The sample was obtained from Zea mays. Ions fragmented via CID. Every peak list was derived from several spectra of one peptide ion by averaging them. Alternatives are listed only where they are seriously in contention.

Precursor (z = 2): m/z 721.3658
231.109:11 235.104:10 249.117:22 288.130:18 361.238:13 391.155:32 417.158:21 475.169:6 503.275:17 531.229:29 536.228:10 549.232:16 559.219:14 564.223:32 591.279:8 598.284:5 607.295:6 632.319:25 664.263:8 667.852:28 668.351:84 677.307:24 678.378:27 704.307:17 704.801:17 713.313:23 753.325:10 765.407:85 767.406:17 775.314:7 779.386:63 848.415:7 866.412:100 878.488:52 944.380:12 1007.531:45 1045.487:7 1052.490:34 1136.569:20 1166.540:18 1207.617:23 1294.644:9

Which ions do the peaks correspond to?
361.238 (y3); 678.378 (y6); 765.407 (y7); 878.488 (y8); 1007.531 (y9); 1136.569 (y10); 1207.617 (y11); 1294.644 (y12); 235.104 (b2); 564.223 (b5); 677.307 (b6); 288.130 (b3-H2O); 536.228 (a5); 417.158 (internal SAEE)

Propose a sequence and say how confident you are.
FSAEEISSMVLTK
Chance of being right: 99%

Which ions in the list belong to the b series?
b2, b5 and b6.

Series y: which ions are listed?
y3, y6, y7, y8, y9, y10, y11 and y12.

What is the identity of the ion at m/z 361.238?
m/z 361.238 is due to y3, that is, the last 3 residues (LTK), charge 1+.